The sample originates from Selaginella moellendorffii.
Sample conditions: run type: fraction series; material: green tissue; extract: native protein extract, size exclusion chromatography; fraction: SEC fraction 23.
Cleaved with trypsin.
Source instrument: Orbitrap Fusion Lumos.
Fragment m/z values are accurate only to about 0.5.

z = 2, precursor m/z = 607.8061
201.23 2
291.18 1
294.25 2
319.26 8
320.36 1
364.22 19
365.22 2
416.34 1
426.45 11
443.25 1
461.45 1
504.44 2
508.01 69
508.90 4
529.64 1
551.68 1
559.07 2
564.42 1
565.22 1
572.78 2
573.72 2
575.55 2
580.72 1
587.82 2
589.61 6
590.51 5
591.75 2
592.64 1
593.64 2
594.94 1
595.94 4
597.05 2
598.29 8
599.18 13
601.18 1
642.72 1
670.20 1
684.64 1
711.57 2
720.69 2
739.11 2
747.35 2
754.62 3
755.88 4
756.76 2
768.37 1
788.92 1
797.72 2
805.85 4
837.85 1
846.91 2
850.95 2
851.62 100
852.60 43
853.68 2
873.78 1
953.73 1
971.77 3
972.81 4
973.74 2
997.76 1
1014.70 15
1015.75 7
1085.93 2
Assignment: SLYPSYQSAAK, probability 0.99
Calculated mass: 1213.5979 Da | Mass error: -0.2 ppm | Precursor neutral mass: 1213.598 Da | Stretches of unproven order: S1-L2, S5-K11
Explained peaks: 851.62 y8, 508.01 y9(2+), 852.60 y8 isotope, 364.22 b3, 1014.70 y9, 599.18 p-H2O(2+), 426.45 y8(2+), 1015.75 y9 isotope, 754.62 y7, 365.22 b3 isotope